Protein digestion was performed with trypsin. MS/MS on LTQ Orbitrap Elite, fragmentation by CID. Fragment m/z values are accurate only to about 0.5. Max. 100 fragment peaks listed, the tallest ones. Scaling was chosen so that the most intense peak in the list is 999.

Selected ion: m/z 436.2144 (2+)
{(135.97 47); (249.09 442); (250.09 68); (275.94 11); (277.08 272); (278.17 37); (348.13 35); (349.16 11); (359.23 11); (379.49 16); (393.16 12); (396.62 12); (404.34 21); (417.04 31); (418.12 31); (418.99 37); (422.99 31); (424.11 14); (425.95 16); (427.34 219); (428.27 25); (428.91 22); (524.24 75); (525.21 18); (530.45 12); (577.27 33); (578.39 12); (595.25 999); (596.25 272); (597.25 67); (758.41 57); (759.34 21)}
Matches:
1. LYATM[+15.9949]EK | 0.99
PTMs: oxidation on M5
Backbone bonds with an ion: 4 of 6
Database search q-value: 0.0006
Explained peaks:
y4: 524.24
y5 +A: 595.25
y6 +Y: 758.41
b2 +LY: 277.08
b3 +A: 348.13
b5 +TM[+15.9949]: 596.25
y5-H2O: 577.27
a2: 249.09
prec-H2O++: 427.34
Y immonium: 135.97
y4 isotope: 525.21
y5-H2O isotope: 578.39
b5 isotope: 597.25
y6 isotope: 759.34